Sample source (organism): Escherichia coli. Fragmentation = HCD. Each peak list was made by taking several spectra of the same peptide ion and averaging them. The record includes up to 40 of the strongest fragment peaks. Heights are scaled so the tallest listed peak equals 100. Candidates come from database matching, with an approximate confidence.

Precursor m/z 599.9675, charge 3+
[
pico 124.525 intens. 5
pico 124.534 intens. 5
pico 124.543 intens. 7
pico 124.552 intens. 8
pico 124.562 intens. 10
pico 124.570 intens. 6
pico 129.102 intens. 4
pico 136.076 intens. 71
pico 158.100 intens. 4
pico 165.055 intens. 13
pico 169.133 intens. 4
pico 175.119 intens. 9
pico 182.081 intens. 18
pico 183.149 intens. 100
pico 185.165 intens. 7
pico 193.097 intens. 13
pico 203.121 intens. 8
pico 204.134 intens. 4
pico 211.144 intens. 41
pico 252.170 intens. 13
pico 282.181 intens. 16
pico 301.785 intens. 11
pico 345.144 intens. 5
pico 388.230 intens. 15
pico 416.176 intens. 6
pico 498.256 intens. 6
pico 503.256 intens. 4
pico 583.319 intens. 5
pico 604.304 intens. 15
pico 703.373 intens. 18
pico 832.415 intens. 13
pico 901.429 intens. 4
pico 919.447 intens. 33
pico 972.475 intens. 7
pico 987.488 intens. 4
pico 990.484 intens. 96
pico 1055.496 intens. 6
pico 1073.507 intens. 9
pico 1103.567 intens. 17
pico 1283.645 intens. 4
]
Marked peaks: 136.076: imm. Y, 182.081: y1, 1073.507: b9, 185.165: a2, 1055.496: b9-H2O, 345.144: y2, 1283.645: b11, 901.429: b7
Top candidate: LVEYHQMTAPLIGYY (fairly confident)
Mods: none; Theoretical neutral mass: 1796.8807 Da; Explained intensity: 19%; Cleavages seen: 5 of 14; Source protein: Adenylate kinase (adk, P69441); Residues: 168-182; Protein's organism: Escherichia coli; Stretches of unproven order: L1-M7, T8-A9, P10-L11, I12-G13